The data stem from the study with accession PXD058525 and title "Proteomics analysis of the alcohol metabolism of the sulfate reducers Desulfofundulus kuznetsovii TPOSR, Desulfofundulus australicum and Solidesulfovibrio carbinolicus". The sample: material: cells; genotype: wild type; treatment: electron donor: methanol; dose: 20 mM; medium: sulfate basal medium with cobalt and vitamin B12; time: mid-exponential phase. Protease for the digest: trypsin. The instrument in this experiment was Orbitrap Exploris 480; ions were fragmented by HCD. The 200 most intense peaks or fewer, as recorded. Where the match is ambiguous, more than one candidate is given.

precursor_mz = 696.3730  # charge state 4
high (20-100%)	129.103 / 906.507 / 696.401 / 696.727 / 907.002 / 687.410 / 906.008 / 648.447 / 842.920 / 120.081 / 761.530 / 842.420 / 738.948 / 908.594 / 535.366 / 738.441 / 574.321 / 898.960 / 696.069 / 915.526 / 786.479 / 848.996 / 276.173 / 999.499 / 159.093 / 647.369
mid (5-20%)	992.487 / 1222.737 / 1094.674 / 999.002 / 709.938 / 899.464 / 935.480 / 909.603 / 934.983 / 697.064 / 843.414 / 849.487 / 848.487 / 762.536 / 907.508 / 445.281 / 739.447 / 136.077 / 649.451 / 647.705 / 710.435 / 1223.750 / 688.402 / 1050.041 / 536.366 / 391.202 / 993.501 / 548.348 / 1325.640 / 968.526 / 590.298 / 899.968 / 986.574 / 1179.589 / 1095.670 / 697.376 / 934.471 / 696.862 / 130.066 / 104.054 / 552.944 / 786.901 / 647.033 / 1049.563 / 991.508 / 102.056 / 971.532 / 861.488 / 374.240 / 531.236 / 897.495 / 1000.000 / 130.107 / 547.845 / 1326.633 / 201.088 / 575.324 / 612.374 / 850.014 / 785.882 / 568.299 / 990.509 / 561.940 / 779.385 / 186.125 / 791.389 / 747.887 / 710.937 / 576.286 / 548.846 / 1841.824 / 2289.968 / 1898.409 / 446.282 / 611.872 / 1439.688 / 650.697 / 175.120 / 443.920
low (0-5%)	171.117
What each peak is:
ion	m/z
y3	374.240
y4	445.281
y5	574.321
y6	687.410
y7	786.479
y8	915.526
b2	171.117
b15 2+	842.420
b15 3+	561.940
b16 2+	898.960
b17 2+	934.471
b18 2+	999.002
y1-H2O	129.103
immonium E	102.056
immonium M	104.054
immonium Y	136.077
y1-H2O M+1	130.107
y4 M+1	446.282
y5 M+1	575.324
b15 2+ M+1	842.920
b15 2+ M+2	843.414
b16 2+ M+1	899.464
b16 2+ M+2	899.968
b18 2+ M+1	999.499
b18 2+ M+2	1000.000
ID: LGMNDYLAKPHSIDQLAEVLEANLK (probable)
Mods: none
Elemental formula: C123H200N32O39S
Bond coverage: 9 of 24
Neutral mass: 2781.463 Da